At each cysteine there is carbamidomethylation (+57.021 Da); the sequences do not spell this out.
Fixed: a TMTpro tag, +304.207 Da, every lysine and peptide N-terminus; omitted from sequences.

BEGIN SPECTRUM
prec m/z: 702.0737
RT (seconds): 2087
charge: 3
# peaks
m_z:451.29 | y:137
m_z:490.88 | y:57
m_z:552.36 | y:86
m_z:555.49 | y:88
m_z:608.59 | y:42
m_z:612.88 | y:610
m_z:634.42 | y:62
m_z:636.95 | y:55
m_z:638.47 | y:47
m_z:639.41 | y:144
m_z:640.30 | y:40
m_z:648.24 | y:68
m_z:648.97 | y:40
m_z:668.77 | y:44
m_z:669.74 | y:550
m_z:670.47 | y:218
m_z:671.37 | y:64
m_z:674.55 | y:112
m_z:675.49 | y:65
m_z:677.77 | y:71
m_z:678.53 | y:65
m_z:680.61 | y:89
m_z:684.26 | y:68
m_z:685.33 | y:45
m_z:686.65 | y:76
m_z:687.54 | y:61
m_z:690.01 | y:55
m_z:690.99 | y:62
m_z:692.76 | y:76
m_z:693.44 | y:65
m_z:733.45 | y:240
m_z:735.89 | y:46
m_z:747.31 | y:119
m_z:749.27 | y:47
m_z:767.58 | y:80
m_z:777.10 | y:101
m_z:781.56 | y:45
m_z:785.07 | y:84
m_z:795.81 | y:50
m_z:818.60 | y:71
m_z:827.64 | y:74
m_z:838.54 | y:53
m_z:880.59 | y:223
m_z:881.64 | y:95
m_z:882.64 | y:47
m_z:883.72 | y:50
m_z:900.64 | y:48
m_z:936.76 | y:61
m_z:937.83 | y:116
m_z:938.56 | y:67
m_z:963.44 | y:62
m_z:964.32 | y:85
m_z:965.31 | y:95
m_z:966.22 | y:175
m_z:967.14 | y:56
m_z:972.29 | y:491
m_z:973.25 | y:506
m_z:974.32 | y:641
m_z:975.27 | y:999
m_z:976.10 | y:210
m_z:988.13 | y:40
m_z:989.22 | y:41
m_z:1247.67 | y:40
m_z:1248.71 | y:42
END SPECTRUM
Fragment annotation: {"451.29": "y1", "552.36": "y2", "639.41": "y3", "767.58": "y4", "880.59": "y5", "555.49": "b4++", "612.88": "b5++", "669.74": "b6++", "733.45": "b7++", "777.10": "b8++", "827.64": "b9++", "640.30": "y3 13C", "881.64": "y5 13C"}
ID: NKEEDLQSTK
Assignment confidence: 0.99
Modified residues: only the fixed ones | Calculated mass: 2103.1993 Da | Bonds covered: 6 of 9 | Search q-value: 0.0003 | From protein: Endoplasmic reticulum lectin 1 (ERLEC1, Q96DZ1) | Location: 291-300 | Organism: Homo sapiens | Observed mass: 2103.199 Da | Order not fixed by the main ion series: N1-E4

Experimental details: The sample was sourced from Homo sapiens. Retina punches were lysed in SDS/TEAB by bead beating and sonication, then S-Trap trypsin digested and TMTpro 16-plex labelled. The mixture was split into 20 online high-pH fractions, then run on low-pH 140-min RP LC on an Orbitrap Eclipse with SPS-MS3. Protease: trypsin. For these measurements the instrument was Orbitrap Eclipse and fragmentation was done by CID. The fragment scans are low resolution (about ±0.5 m/z).